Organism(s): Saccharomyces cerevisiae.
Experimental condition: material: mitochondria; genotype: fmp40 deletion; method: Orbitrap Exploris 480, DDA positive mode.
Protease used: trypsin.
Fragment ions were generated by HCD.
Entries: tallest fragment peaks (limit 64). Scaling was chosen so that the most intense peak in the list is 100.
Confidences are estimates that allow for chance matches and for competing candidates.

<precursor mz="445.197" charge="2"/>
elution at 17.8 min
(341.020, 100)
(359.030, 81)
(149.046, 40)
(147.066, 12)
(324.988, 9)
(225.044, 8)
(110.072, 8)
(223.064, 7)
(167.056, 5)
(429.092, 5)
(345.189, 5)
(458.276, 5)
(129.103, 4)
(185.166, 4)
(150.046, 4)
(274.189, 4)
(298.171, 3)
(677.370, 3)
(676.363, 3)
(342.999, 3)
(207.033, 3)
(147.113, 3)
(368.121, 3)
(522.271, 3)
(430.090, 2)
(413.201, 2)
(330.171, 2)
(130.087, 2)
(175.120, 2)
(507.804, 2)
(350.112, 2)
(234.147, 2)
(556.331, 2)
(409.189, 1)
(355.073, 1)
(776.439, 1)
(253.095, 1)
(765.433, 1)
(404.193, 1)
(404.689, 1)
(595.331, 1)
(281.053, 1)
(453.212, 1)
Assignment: DDHIM[+15.9949]SR, 70%
Precursor neutral mass: 888.379 Da
Explained peaks:
imm H: 110.072
y1: 175.120
y5-CH4SO^2: 298.171
y5^2: 330.171
y3-CH4SO: 345.189
b3-H2O: 350.112
b3: 368.121
y3: 409.189
precursor-CH4SO^2: 413.201
y4-CH4SO: 458.276
y4: 522.271
y5-CH4SO: 595.331